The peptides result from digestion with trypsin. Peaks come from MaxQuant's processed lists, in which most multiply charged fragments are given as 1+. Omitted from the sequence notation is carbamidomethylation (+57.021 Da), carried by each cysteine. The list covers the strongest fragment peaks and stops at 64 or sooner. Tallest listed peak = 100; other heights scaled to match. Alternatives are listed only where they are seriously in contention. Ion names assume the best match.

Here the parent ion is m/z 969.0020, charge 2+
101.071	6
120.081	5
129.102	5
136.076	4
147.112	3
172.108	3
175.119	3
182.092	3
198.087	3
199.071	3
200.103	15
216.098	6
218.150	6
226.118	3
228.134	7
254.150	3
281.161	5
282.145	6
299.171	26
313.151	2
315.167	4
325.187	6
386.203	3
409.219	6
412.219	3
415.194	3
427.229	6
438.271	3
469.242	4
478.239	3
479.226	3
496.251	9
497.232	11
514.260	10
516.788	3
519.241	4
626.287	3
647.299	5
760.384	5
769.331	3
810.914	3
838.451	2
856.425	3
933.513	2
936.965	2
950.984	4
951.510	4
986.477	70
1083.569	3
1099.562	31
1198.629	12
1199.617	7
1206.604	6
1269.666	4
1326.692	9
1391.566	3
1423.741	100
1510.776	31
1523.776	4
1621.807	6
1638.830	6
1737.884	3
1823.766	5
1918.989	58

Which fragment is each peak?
{"147.112": "y1", "218.150": "y2", "519.241": "y5", "647.299": "y6", "760.384": "y7", "986.477": "y9", "1099.562": "y10", "1198.629": "y11", "1269.666": "y12", "1326.692": "y13", "1423.741": "y14", "1510.776": "y15", "1638.830": "y16", "200.103": "b2", "299.171": "b3", "427.229": "b4", "514.260": "b5", "129.102": "y1-H2O", "315.167": "y3-H2O", "1621.807": "y16-NH3", "810.914": "y16-H2O 2+", "182.092": "b2-H2O", "281.161": "b3-H2O", "282.145": "b3-NH3", "409.219": "b4-H2O", "496.251": "b5-H2O", "497.232": "b5-NH3", "933.513": "b10-H2O", "101.071": "a1", "172.108": "a2", "198.087": "int(QS-H2O)", "216.098": "int(QS)", "226.118": "int(PGA)", "228.134": "int(VQ)", "313.151": "int(QSP)", "325.187": "int(PGAV)", "386.203": "int(AVQS)", "412.219": "int(VQSP)", "438.271": "int(PGAVL)"}

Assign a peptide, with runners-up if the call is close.
1) QAVQSPGAVLPEIQEGDAK	firm, 99%